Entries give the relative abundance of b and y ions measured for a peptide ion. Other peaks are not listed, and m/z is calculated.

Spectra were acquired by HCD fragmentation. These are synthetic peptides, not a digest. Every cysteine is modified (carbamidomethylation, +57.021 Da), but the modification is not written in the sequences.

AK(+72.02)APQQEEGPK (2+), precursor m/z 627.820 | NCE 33
[912.442, 100] <y8>,
[272.160, 56] <b2>,
[983.479, 45] <y9>,
[343.198, 33] <b3>,
[456.725, 33] <y8++>,
[147.113, 17] <y1>,
[301.187, 10] <y3>,
[687.331, 9] <y6>,
[815.389, 9] <y7>,
[492.243, 9] <y9++>,
[244.166, 6] <y2>

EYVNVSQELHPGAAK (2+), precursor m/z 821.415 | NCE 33
[443.261, 100] <y5>,
[1037.537, 98] <y10>,
[293.113, 56] <b2>,
[1250.649, 40] <y12>,
[1136.606, 24] <y11>,
[580.320, 22] <y6>,
[693.404, 16] <y7>,
[822.447, 15] <y8>,
[392.182, 14] <b3>,
[506.225, 13] <b4>,
[950.505, 12] <y9>,
[1349.717, 10] <y13>,
[147.113, 10] <y1>,
[346.208, 9] <y4>,
[605.293, 8] <b5>,
[218.150, 7] <y2>,
[820.384, 7] <b7>,
[625.828, 6] <y12++>,
[519.272, 6] <y10++>,
[675.362, 4] <y13++>,
[1199.569, 4] <b10>,
[568.807, 3] <y11++>,
[289.187, 3] <y3>,
[1062.510, 3] <b9>,
[692.325, 2] <b6>,
[949.426, 2] <b8>

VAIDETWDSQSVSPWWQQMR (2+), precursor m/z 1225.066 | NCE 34
[1118.520, 100] <y8>,
[1031.488, 95] <y7>,
[175.119, 77] <y1>,
[1304.620, 41] <y10>,
[1519.711, 41] <y12>,
[1634.738, 37] <y13>,
[748.356, 25] <y5>,
[434.218, 22] <y3>,
[562.277, 15] <y4>,
[1432.679, 14] <y11>,
[171.113, 14] <b2>,
[930.420, 10] <b8>

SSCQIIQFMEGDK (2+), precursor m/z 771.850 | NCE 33
[967.455, 100] <y8>,
[726.313, 48] <y6>,
[1080.539, 45] <y9>,
[854.371, 43] <y7>,
[579.244, 31] <y5>,
[448.204, 31] <y4>,
[463.161, 30] <b4>,
[319.161, 28] <y3>,
[147.113, 22] <y1>,
[576.245, 15] <b5>,
[1208.598, 15] <y10>,
[175.071, 13] <b2>,
[335.102, 13] <b3>,
[262.140, 4] <y2>,
[964.456, 3] <b8>

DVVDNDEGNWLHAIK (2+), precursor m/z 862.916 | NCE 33
[215.103, 100] <b2>,
[147.113, 47] <y1>,
[468.293, 47] <y4>,
[938.521, 36] <y8>,
[1411.660, 32] <y12>,
[331.234, 18] <y3>,
[1067.563, 17] <y9>,
[581.377, 16] <y5>,
[260.197, 14] <y2>,
[1182.590, 14] <y10>,
[1510.729, 11] <y13>,
[314.171, 10] <b3>,
[429.198, 10] <b4>,
[767.456, 9] <y6>,
[881.499, 8] <y7>,
[1394.597, 7] <b12>

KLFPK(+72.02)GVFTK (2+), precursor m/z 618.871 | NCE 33
[848.488, 100] <y7>,
[995.556, 68] <y8>,
[147.113, 25] <y1>,
[424.747, 23] <y7++>,
[498.282, 20] <y8++>,
[1108.640, 19] <y9>,
[389.255, 19] <b3>,
[551.319, 17] <y5>,
[248.160, 13] <y2>,
[842.513, 12] <b7>,
[395.229, 11] <y3>,
[242.186, 10] <b2>,
[751.435, 8] <y6>,
[989.582, 7] <b8>,
[372.226, 5] <b6++>,
[1090.630, 3] <b9>,
[686.424, 3] <b5>,
[743.445, 3] <b6>,
[494.297, 3] <y4>,
[376.221, 1] <y6++>

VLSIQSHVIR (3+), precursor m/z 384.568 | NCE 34
[175.119, 100] <y1>,
[739.421, 72] <y6>,
[611.362, 60] <y5>,
[524.330, 22] <y4>,
[288.203, 17] <y2>,
[387.271, 16] <y3>,
[213.160, 12] <b2>,
[262.669, 9] <y4++>,
[852.505, 7] <y7>,
[939.537, 7] <y8>,
[306.185, 4] <y5++>,
[470.272, 4] <y8++>,
[426.756, 3] <y7++>

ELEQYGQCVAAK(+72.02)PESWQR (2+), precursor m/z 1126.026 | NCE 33
[802.384, 100] <y6>,
[1144.575, 42] <y9>,
[1002.500, 27] <y7>,
[1073.537, 24] <y8>,
[576.289, 18] <y4>,
[1243.643, 15] <y10>,
[175.119, 13] <y1>,
[243.134, 12] <b2>,
[489.257, 6] <y3>,
[1588.754, 6] <y13>,
[372.177, 4] <b3>,
[663.298, 4] <b5>,
[303.178, 3] <y2>,
[500.235, 3] <b4>,
[705.331, 2] <y5>,
[794.880, 2] <y13++>,
[848.378, 2] <b7>

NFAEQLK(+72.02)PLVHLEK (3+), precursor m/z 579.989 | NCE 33
[835.504, 100] <y7>,
[147.113, 21] <y1>,
[262.119, 20] <b2>,
[1035.620, 18] <y8>,
[526.298, 16] <y4>,
[333.156, 11] <b3>,
[625.367, 9] <y5>,
[1148.704, 8] <y9>,
[518.313, 8] <y8++>,
[703.341, 6] <b6>,
[389.239, 5] <y3>,
[738.451, 5] <y6>,
[462.198, 4] <b4>,
[590.257, 3] <b5>,
[276.155, 2] <y2>,
[574.856, 2] <y9++>,
[703.406, 2] <y11++>,
[452.232, 1] <b7++>

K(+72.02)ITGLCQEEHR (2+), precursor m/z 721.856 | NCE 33
[312.178, 100] <y2>,
[175.119, 89] <y1>,
[415.255, 83] <b3>,
[314.207, 77] <b2>,
[1028.458, 57] <y8>,
[698.322, 49] <y5>,
[472.277, 43] <b4>,
[441.220, 38] <y3>,
[570.263, 38] <y4>,
[585.361, 10] <b5>,
[514.733, 9] <y8++>

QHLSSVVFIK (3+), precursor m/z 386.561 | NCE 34
[147.113, 100] <y1>,
[407.265, 77] <y3>,
[260.197, 70] <y2>,
[506.334, 48] <y4>,
[379.209, 36] <b3>,
[266.125, 33] <b2>,
[553.273, 14] <b5>,
[466.241, 8] <b4>